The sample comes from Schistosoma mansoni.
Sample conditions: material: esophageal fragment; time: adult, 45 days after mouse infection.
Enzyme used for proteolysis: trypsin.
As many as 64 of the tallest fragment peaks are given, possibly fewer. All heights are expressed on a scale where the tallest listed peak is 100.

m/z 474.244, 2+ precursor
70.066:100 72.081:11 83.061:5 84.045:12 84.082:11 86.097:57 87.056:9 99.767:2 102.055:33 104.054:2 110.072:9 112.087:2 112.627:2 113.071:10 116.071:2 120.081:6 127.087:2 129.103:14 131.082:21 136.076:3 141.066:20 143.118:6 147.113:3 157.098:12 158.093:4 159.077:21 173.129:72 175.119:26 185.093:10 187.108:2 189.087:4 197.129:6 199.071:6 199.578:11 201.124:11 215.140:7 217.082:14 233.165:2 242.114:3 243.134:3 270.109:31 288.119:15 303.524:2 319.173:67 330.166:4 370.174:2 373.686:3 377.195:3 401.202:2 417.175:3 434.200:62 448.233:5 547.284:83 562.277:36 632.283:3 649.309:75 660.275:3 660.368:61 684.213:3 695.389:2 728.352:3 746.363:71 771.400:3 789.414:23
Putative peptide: ASELIDGSR
How sure: 99%
Modified residues: none | Chemical formula: C38H66N12O16 | Explained intensity: 52% | Bonds covered: 6 of 8
Assigned peaks: 84.045 -> immonium E-H2O; 86.097 -> immonium L/I; 102.055 -> immonium E; 112.087 -> immonium R-NH3; 131.082 -> a2; 141.066 -> b2-H2O; 158.093 -> y1-NH3; 159.077 -> b2; 175.119 -> y1; 189.087 -> int(SE-CO); 199.071 -> int(SE-H2O); 215.140 -> int(EL-CO); 217.082 -> int(SE); 243.134 -> int(EL); 270.109 -> b3-H2O; 288.119 -> b3; 319.173 -> y3; 330.166 -> int(SEL); 401.202 -> b4; 417.175 -> y4-NH3; 434.200 -> y4; 547.284 -> y5; 660.368 -> y6; 771.400 -> y7-H2O; 789.414 -> y7